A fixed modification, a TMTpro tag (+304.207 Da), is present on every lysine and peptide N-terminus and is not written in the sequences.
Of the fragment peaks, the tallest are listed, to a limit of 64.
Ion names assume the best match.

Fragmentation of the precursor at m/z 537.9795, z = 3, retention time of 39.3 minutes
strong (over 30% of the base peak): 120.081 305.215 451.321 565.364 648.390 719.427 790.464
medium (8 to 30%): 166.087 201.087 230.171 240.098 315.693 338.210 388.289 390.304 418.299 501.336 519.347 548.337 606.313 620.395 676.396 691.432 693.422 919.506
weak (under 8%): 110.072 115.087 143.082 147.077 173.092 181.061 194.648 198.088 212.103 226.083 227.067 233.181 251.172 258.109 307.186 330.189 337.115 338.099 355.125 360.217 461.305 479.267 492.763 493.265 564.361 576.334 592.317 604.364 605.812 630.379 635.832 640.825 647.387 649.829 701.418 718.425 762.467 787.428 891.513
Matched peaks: {"451.321": "y1 +K", "565.364": "y2 +N", "693.422": "y3 +Q", "418.299": "b1 +L", "519.347": "b2 +T", "648.390": "b3 +E", "719.427": "b4 +A", "790.464": "b5 +A", "919.506": "b6 +E", "548.337": "y2-NH3", "676.396": "y3-NH3", "501.336": "b2-H2O", "630.379": "b3-H2O", "701.418": "b4-H2O", "390.304": "a1", "620.395": "a3", "691.432": "a4", "762.467": "a5", "891.513": "a6", "115.087": "int. AA-CO", "143.082": "int. AA", "173.092": "int. EA-CO", "201.087": "int. EA", "240.098": "int. EQ-H2O", "258.109": "int. EQ", "305.215": "whole tag"}
Best match: LTEAAEQNK
Est. probability: 99%
Modified residues: only the fixed ones; Formula: C57[13C]14H120N14[15N]4O23; Precursor mass error: +2.6 ppm; Share of listed intensity explained: 65%; Source protein: Neurofilament medium polypeptide (Nefm, P08553); Residues: 297-305; Taxon: Mus musculus; Measured neutral mass: 1610.917 Da; Order taken from the database: none

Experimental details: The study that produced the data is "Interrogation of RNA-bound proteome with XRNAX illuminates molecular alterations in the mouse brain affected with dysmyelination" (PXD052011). Species sampled: Mus musculus. The sample: material: whole brain. The peptides result from digestion with trypsin. Instrument = Q Exactive HF-X; fragmentation = HCD.